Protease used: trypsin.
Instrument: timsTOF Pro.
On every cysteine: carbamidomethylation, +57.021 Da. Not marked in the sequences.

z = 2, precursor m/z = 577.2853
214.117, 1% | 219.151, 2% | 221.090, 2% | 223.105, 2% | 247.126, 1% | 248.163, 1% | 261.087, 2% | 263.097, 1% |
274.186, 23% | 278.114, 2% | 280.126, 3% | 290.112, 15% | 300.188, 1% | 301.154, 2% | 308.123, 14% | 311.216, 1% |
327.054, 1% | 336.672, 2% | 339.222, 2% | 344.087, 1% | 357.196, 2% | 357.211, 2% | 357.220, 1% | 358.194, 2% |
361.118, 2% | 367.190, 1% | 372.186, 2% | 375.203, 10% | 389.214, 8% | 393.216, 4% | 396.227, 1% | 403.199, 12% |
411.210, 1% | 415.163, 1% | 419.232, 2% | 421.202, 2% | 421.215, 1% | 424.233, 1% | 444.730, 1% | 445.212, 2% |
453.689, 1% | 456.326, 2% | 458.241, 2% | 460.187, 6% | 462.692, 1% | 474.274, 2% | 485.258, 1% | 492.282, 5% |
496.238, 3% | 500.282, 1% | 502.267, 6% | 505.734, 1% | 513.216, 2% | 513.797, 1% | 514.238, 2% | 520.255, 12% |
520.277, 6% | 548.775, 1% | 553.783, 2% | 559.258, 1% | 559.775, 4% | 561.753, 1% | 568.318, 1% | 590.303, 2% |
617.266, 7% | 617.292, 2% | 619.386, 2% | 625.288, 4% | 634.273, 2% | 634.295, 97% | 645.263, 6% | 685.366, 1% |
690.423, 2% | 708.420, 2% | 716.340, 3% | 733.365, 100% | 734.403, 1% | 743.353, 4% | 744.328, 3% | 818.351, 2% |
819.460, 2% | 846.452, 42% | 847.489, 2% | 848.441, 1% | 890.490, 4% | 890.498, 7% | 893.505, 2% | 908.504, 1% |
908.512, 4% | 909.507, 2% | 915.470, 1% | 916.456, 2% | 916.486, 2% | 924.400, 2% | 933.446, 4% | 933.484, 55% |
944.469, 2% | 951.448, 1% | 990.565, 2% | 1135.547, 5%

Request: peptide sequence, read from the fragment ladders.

A neutral mass of 1152.556 Da follows from the precursor at m/z 577.2853 with charge 2+.

y series, reading in from the C-terminus, initial value water plus a proton (19.018):
y2 274.186: +255.168 = a gap that fits R + V (order open)
y3 389.214: +115.028 = D
y4 520.255: +131.041 = M
y5 634.295: +114.040 = N
y6 733.365: +99.070 = V
y7 846.452: +113.087 = L/I
y8 933.484: +87.032 = S
Going from the last y ion to the whole peptide (MH+): 220.08 = a gap that fits G + Y (order open)

Reading from the N-terminal end, the b series starts at a proton (1.007):
b2 221.090: +220.083 = a gap that fits G + Y (order open)
b3 308.123: +87.033 = S
b4 421.202: +113.079 = L/I
b5 520.277: +99.075 = V

Reading, N- to C-terminus: <gap 220.083>SLVNMD<gap 255.168> (unresolved stretches are given as masses). Each L may be isoleucine.

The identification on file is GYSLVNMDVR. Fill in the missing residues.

220.083: GY, 220.085 by calculation
255.168: VR, 255.170 by calculation
The peptide's calculated mass is 1152.560 Da.

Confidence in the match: 99%
Labelled peaks: 214.117 -> int. VN, 221.090 -> b2, 274.186 -> y2, 280.126 -> a3, 290.112 -> b3-18, 308.123 -> b3, 361.118 -> int. NMD, 367.190 -> y6(2+), 372.186 -> y3-17, 389.214 -> y3, 393.216 -> a4, 403.199 -> b4-18, 421.202 -> b4, 458.241 -> y8-18(2+), 460.187 -> int. VNMD, 492.282 -> a5, 502.267 -> b5-18, 520.255 -> y4, 520.277 -> b5, 548.775 -> y9(2+), 617.266 -> y5-17, 617.292 -> b6-17, 634.295 -> y5, 716.340 -> y6-17, 733.365 -> y6, 846.452 -> y7, 915.470 -> y8-18, 916.456 -> y8-17, 933.484 -> y8